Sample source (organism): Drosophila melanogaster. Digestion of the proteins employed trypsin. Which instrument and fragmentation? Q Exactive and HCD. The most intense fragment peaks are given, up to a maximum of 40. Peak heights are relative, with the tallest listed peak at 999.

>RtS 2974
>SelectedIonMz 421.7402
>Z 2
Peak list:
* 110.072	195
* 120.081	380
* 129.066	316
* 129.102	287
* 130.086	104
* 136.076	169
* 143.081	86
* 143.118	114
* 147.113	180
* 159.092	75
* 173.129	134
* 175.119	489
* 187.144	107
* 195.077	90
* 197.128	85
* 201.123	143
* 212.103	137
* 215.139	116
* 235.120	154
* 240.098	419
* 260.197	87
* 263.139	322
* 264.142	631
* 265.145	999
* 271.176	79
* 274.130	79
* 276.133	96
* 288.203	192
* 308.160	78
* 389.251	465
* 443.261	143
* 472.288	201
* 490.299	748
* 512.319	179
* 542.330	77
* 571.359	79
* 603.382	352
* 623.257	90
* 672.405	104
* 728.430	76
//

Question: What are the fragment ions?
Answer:
y1 +R 175.119
y2 +L 288.203
y3 +T 389.251
y4 +T 490.299
y5 +L 603.382
b2 +[-17.0265]-QQ 240.098
y2-NH3 271.176
y4-H2O 472.288
a2 212.103

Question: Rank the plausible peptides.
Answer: [-17.0265]-QQLTTLR, 99%

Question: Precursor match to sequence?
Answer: m/z calculated: 421.7402. Resulting error: +0.1 ppm.

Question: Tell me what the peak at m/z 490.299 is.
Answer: The peak at m/z 490.299 is the ion y4, which here means the last 4 residues (TTLR), charge 1+.